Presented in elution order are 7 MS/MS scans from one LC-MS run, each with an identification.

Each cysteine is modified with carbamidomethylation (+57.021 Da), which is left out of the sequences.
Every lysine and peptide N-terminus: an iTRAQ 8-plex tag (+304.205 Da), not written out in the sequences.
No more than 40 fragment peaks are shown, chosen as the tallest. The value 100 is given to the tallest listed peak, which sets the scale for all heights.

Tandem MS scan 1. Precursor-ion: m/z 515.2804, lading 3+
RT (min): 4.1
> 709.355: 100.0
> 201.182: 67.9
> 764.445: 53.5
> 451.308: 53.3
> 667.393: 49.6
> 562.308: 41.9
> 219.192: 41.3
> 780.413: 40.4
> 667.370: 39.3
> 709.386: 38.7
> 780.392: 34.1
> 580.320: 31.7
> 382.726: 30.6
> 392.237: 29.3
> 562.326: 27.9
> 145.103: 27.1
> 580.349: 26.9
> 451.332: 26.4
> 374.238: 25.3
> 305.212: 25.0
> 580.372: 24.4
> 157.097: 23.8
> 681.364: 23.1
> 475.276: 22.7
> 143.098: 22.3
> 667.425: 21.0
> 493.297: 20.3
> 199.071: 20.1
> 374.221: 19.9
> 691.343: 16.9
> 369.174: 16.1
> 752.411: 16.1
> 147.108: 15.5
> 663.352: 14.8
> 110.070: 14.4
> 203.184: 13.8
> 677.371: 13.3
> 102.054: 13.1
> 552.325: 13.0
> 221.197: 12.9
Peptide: STSEAPSEK [0.99]
Bond coverage: 8 of 8
Organism: Arachis hypogaea
Identified fragments:
> 709.355: 100.0 [b4]
> 201.182: 67.9 [?]
> 764.445: 53.5 [y4]
> 451.308: 53.3 [y1]
> 667.393: 49.6 [y3]
> 562.308: 41.9 [b3-H2O]
> 219.192: 41.3 [?]
> 780.413: 40.4 [b5]
> 667.370: 39.3 [?]
> 709.386: 38.7 [?]
> 780.392: 34.1 [?]
> 580.320: 31.7 [b3]
> 382.726: 30.6 [y4^2+]
> 392.237: 29.3 [b1]
> 562.326: 27.9 [?]
> 145.103: 27.1 [?]
> 580.349: 26.9 [?]
> 451.332: 26.4 [?]
> 374.238: 25.3 [?]
> 305.212: 25.0 [intact tag]
> 580.372: 24.4 [y2]
> 157.097: 23.8 [?]
> 681.364: 23.1 [a4]
> 475.276: 22.7 [b2-H2O]
> 143.098: 22.3 [?]
> 667.425: 21.0 [?]
> 493.297: 20.3 [b2]
> 199.071: 20.1 [?]
> 374.221: 19.9 [y4-NH3^2+]
> 691.343: 16.9 [b4-H2O]
> 369.174: 16.1 [?]
> 752.411: 16.1 [a5]
> 147.108: 15.5 [?]
> 663.352: 14.8 [?]
> 110.070: 14.4 [?]
> 203.184: 13.8 [?]
> 677.371: 13.3 [?]
> 102.054: 13.1 [imm E]
> 552.325: 13.0 [a3]
> 221.197: 12.9 [?]

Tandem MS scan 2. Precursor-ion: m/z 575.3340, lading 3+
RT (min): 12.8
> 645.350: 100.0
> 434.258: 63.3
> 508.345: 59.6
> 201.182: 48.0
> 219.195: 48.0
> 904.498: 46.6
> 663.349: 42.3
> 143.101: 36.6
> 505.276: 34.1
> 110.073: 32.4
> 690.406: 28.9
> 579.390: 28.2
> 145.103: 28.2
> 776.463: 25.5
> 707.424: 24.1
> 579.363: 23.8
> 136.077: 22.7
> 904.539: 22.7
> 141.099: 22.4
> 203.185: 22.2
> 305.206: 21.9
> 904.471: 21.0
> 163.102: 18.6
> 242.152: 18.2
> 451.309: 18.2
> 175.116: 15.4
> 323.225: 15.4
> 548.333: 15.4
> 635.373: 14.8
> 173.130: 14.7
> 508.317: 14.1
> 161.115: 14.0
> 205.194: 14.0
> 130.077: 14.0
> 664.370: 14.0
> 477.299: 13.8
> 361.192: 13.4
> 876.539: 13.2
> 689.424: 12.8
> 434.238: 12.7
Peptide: EAASLQIQAGK [0.99]
Bond coverage: 9 of 10
Organism: Arachis hypogaea
Identified fragments:
> 645.350: 100.0 [b4-H2O]
> 434.258: 63.3 [b1]
> 508.345: 59.6 [y2]
> 201.182: 48.0 [?]
> 219.195: 48.0 [?]
> 904.498: 46.6 [b6]
> 663.349: 42.3 [b4]
> 143.101: 36.6 [?]
> 505.276: 34.1 [b2]
> 110.073: 32.4 [?]
> 690.406: 28.9 [y4-NH3]
> 579.390: 28.2 [y3]
> 145.103: 28.2 [?]
> 776.463: 25.5 [b5]
> 707.424: 24.1 [y4]
> 579.363: 23.8 [?]
> 136.077: 22.7 [?]
> 904.539: 22.7 [?]
> 141.099: 22.4 [?]
> 203.185: 22.2 [?]
> 305.206: 21.9 [intact tag]
> 904.471: 21.0 [?]
> 163.102: 18.6 [?]
> 242.152: 18.2 [int. LQ]
> 451.309: 18.2 [y1]
> 175.116: 15.4 [?]
> 323.225: 15.4 [?]
> 548.333: 15.4 [a3]
> 635.373: 14.8 [?]
> 173.130: 14.7 [?]
> 508.317: 14.1 [?]
> 161.115: 14.0 [?]
> 205.194: 14.0 [?]
> 130.077: 14.0 [?]
> 664.370: 14.0 [?]
> 477.299: 13.8 [a2]
> 361.192: 13.4 [?]
> 876.539: 13.2 [?]
> 689.424: 12.8 [y4-H2O]
> 434.238: 12.7 [?]

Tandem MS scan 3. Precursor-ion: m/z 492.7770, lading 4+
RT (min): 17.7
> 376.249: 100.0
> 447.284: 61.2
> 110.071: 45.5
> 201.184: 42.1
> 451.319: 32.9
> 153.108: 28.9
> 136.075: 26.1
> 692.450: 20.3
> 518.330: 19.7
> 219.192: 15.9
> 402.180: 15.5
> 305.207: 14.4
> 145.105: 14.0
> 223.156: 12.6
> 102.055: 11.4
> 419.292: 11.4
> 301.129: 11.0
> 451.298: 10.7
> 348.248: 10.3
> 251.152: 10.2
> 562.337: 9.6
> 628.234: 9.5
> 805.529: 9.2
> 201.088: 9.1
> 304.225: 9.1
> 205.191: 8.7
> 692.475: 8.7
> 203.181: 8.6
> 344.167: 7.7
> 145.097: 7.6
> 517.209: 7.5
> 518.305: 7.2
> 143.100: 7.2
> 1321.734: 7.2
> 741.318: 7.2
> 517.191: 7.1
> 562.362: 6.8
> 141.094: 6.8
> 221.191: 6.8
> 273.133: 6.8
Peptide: AAAEDTYHILQK [0.99]
Bond coverage: 7 of 11
Identified fragments:
> 376.249: 100.0 [b1]
> 447.284: 61.2 [b2]
> 110.071: 45.5 [imm H]
> 201.184: 42.1 [?]
> 451.319: 32.9 [y1]
> 153.108: 28.9 [?]
> 136.075: 26.1 [imm Y]
> 692.450: 20.3 [y3]
> 518.330: 19.7 [b3]
> 219.192: 15.9 [?]
> 402.180: 15.5 [int. TYH]
> 305.207: 14.4 [intact tag]
> 145.105: 14.0 [?]
> 223.156: 12.6 [int. HI-CO]
> 102.055: 11.4 [imm E]
> 419.292: 11.4 [a2]
> 301.129: 11.0 [int. YH]
> 451.298: 10.7 [?]
> 348.248: 10.3 [a1]
> 251.152: 10.2 [int. HI]
> 562.337: 9.6 [?]
> 628.234: 9.5 [?]
> 805.529: 9.2 [y4]
> 201.088: 9.1 [int. AE]
> 304.225: 9.1 [?]
> 205.191: 8.7 [?]
> 692.475: 8.7 [?]
> 203.181: 8.6 [?]
> 344.167: 7.7 [?]
> 145.097: 7.6 [?]
> 517.209: 7.5 [int. DTYH]
> 518.305: 7.2 [?]
> 143.100: 7.2 [?]
> 1321.734: 7.2 [y8]
> 741.318: 7.2 [?]
> 517.191: 7.1 [?]
> 562.362: 6.8 [y2-NH3]
> 141.094: 6.8 [?]
> 221.191: 6.8 [?]
> 273.133: 6.8 [int. YH-CO]

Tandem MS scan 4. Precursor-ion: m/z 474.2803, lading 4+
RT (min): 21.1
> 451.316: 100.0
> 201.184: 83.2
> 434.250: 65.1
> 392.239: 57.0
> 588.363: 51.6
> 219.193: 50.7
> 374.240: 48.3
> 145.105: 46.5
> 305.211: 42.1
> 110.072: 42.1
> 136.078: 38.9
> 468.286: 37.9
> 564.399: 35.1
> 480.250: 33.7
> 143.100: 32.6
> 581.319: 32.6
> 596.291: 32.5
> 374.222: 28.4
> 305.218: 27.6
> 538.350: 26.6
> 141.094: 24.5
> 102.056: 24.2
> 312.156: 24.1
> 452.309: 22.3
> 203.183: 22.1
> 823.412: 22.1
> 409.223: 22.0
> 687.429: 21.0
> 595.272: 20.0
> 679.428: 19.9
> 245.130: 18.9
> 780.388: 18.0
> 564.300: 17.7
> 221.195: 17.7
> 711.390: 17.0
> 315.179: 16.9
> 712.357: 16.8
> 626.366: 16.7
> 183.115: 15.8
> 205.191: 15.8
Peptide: SPVVVDSNIDLK [0.99]
Bond coverage: 6 of 11
Identified fragments:
> 451.316: 100.0 [y1]
> 201.184: 83.2 [?]
> 434.250: 65.1 [?]
> 392.239: 57.0 [b1]
> 588.363: 51.6 [b3]
> 219.193: 50.7 [?]
> 374.240: 48.3 [?]
> 145.105: 46.5 [?]
> 305.211: 42.1 [intact tag]
> 110.072: 42.1 [?]
> 136.078: 38.9 [?]
> 468.286: 37.9 [?]
> 564.399: 35.1 [y2]
> 480.250: 33.7 [?]
> 143.100: 32.6 [?]
> 581.319: 32.6 [?]
> 596.291: 32.5 [?]
> 374.222: 28.4 [?]
> 305.218: 27.6 [?]
> 538.350: 26.6 [?]
> 141.094: 24.5 [?]
> 102.056: 24.2 [?]
> 312.156: 24.1 [?]
> 452.309: 22.3 [?]
> 203.183: 22.1 [?]
> 823.412: 22.1 [?]
> 409.223: 22.0 [?]
> 687.429: 21.0 [b4]
> 595.272: 20.0 [?]
> 679.428: 19.9 [y3]
> 245.130: 18.9 [?]
> 780.388: 18.0 [?]
> 564.300: 17.7 [?]
> 221.195: 17.7 [?]
> 711.390: 17.0 [?]
> 315.179: 16.9 [?]
> 712.357: 16.8 [?]
> 626.366: 16.7 [?]
> 183.115: 15.8 [?]
> 205.191: 15.8 [?]

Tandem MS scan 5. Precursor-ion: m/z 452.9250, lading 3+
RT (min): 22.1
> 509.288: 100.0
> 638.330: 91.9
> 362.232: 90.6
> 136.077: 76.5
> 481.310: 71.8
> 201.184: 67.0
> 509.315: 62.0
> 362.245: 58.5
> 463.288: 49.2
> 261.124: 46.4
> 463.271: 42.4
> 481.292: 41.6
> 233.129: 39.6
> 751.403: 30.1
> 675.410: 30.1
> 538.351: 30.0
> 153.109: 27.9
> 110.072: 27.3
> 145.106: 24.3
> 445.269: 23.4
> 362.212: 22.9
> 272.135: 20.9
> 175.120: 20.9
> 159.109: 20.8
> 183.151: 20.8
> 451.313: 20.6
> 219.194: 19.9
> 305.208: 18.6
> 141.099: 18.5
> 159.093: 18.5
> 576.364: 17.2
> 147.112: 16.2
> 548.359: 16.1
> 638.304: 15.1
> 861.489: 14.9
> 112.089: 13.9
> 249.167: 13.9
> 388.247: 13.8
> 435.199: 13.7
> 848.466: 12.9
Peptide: GFPISVYNR [0.99]
Bond coverage: 5 of 8
Identified fragments:
> 509.288: 100.0 [?]
> 638.330: 91.9 [y5]
> 362.232: 90.6 [b1]
> 136.077: 76.5 [imm Y]
> 481.310: 71.8 [a2]
> 201.184: 67.0 [?]
> 509.315: 62.0 [b2]
> 362.245: 58.5 [?]
> 463.288: 49.2 [?]
> 261.124: 46.4 [?]
> 463.271: 42.4 [?]
> 481.292: 41.6 [?]
> 233.129: 39.6 [?]
> 751.403: 30.1 [y6]
> 675.410: 30.1 [?]
> 538.351: 30.0 [?]
> 153.109: 27.9 [?]
> 110.072: 27.3 [?]
> 145.106: 24.3 [?]
> 445.269: 23.4 [?]
> 362.212: 22.9 [?]
> 272.135: 20.9 [y2-NH3]
> 175.120: 20.9 [y1]
> 159.109: 20.8 [?]
> 183.151: 20.8 [?]
> 451.313: 20.6 [?]
> 219.194: 19.9 [?]
> 305.208: 18.6 [?]
> 141.099: 18.5 [?]
> 159.093: 18.5 [?]
> 576.364: 17.2 [?]
> 147.112: 16.2 [?]
> 548.359: 16.1 [?]
> 638.304: 15.1 [?]
> 861.489: 14.9 [?]
> 112.089: 13.9 [imm R-NH3]
> 249.167: 13.9 [?]
> 388.247: 13.8 [?]
> 435.199: 13.7 [y3-NH3]
> 848.466: 12.9 [y7]

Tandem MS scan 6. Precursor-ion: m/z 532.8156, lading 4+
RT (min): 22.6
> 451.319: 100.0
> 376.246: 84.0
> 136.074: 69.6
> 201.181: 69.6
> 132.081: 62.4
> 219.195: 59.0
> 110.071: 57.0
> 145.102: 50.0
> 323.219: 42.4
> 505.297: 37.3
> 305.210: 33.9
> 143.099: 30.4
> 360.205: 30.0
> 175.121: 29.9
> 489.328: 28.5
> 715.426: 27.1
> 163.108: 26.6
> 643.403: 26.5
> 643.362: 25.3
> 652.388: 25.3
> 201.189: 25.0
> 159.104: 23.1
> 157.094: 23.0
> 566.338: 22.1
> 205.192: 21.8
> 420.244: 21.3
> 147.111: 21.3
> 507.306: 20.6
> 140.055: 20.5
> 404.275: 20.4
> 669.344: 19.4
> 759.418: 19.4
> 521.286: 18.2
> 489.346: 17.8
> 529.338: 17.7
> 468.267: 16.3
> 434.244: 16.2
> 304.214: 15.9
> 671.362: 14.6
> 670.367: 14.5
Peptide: DWLIRVSM(ox)ISRK [0.90]
Bond coverage: 4 of 11
Identified fragments:
> 451.319: 100.0 [y1]
> 376.246: 84.0 [?]
> 136.074: 69.6 [?]
> 201.181: 69.6 [?]
> 132.081: 62.4 [?]
> 219.195: 59.0 [?]
> 110.071: 57.0 [?]
> 145.102: 50.0 [?]
> 323.219: 42.4 [?]
> 505.297: 37.3 [?]
> 305.210: 33.9 [intact tag]
> 143.099: 30.4 [?]
> 360.205: 30.0 [?]
> 175.121: 29.9 [?]
> 489.328: 28.5 [?]
> 715.426: 27.1 [?]
> 163.108: 26.6 [?]
> 643.403: 26.5 [?]
> 643.362: 25.3 [?]
> 652.388: 25.3 [?]
> 201.189: 25.0 [?]
> 159.104: 23.1 [?]
> 157.094: 23.0 [?]
> 566.338: 22.1 [?]
> 205.192: 21.8 [?]
> 420.244: 21.3 [b1]
> 147.111: 21.3 [?]
> 507.306: 20.6 [?]
> 140.055: 20.5 [?]
> 404.275: 20.4 [y4^2+]
> 669.344: 19.4 [?]
> 759.418: 19.4 [?]
> 521.286: 18.2 [?]
> 489.346: 17.8 [?]
> 529.338: 17.7 [?]
> 468.267: 16.3 [?]
> 434.244: 16.2 [?]
> 304.214: 15.9 [y2^2+]
> 671.362: 14.6 [?]
> 670.367: 14.5 [?]

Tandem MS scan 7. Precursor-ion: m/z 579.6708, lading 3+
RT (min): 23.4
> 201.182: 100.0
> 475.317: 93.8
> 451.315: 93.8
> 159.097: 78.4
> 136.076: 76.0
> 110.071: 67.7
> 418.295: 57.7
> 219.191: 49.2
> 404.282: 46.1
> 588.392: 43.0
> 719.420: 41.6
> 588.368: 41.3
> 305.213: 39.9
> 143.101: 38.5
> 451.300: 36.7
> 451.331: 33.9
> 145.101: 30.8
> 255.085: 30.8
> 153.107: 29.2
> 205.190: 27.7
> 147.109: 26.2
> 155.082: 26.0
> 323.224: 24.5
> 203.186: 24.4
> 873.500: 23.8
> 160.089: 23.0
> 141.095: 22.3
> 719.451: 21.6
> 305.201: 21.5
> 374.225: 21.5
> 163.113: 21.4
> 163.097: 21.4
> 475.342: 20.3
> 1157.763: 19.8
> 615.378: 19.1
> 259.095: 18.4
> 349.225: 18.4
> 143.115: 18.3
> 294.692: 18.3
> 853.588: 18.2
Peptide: IGIMPGYIHK [0.90]
Bond coverage: 7 of 9
Identified fragments:
> 201.182: 100.0 [?]
> 475.317: 93.8 [b2]
> 451.315: 93.8 [y1]
> 159.097: 78.4 [?]
> 136.076: 76.0 [imm Y]
> 110.071: 67.7 [imm H]
> 418.295: 57.7 [b1]
> 219.191: 49.2 [?]
> 404.282: 46.1 [?]
> 588.392: 43.0 [b3]
> 719.420: 41.6 [?]
> 588.368: 41.3 [y2]
> 305.213: 39.9 [intact tag]
> 143.101: 38.5 [?]
> 451.300: 36.7 [?]
> 451.331: 33.9 [?]
> 145.101: 30.8 [?]
> 255.085: 30.8 [?]
> 153.107: 29.2 [?]
> 205.190: 27.7 [?]
> 147.109: 26.2 [?]
> 155.082: 26.0 [?]
> 323.224: 24.5 [?]
> 203.186: 24.4 [?]
> 873.500: 23.8 [b6]
> 160.089: 23.0 [?]
> 141.095: 22.3 [?]
> 719.451: 21.6 [b4]
> 305.201: 21.5 [?]
> 374.225: 21.5 [?]
> 163.113: 21.4 [?]
> 163.097: 21.4 [?]
> 475.342: 20.3 [?]
> 1157.763: 19.8 [?]
> 615.378: 19.1 [?]
> 259.095: 18.4 [?]
> 349.225: 18.4 [?]
> 143.115: 18.3 [?]
> 294.692: 18.3 [y2^2+]
> 853.588: 18.2 [?]

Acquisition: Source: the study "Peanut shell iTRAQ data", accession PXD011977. The sample analysed here came from Arachis hypogaea. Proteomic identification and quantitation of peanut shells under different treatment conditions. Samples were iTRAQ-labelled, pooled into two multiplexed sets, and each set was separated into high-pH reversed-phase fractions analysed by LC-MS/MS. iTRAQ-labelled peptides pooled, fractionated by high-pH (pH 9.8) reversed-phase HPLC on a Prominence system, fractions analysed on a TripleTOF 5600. Recorded for this sample: run type: fraction series; material: shell; extract: high-pH reversed-phase peptide fraction; itraq channels: mixed treatment conditions. Proteins were subjected to digestion with trypsin. Analysis was carried out on TripleTOF 5600.